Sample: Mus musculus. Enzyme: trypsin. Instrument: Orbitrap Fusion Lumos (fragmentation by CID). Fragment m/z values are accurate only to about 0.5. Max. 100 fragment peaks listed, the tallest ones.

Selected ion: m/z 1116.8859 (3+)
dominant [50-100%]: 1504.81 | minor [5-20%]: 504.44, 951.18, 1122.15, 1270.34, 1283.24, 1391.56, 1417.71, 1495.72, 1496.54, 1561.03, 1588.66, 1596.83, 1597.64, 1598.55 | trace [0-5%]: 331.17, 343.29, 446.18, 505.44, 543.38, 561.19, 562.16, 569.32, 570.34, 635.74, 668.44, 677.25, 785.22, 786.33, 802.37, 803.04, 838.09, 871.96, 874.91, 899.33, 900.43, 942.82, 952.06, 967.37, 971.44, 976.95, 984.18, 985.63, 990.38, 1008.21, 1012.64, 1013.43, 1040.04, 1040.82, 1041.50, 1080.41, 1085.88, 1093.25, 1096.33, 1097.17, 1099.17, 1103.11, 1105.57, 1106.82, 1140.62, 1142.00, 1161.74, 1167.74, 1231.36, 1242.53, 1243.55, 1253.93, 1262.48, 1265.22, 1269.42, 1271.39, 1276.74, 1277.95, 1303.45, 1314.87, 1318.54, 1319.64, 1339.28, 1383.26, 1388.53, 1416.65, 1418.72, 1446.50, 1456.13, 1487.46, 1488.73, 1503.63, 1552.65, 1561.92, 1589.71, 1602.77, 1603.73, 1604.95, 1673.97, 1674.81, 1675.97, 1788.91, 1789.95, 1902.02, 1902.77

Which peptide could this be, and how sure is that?
[TMT6plex]-LPESENLQEFWANLIGGVDMVTDDDRR - 99%

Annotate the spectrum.
y2 = 331.17, b1 = 343.29, y8(2+) = 504.44, y4 = 561.19, b3 = 569.32, y12(2+) = 668.44, b5 = 785.22, b6 = 899.33, b6 M+1 = 900.43, b14(2+) = 951.18, y8-NH3 = 990.38, b7 = 1012.64, b8 = 1140.62, b9 = 1269.42, y12-NH3 = 1318.54, b10 = 1416.65, b11 = 1602.77, b12 = 1673.97, b12 M+1 = 1674.81

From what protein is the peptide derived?
Fatty acid synthase (Fasn, P19096), residues 13 to 39.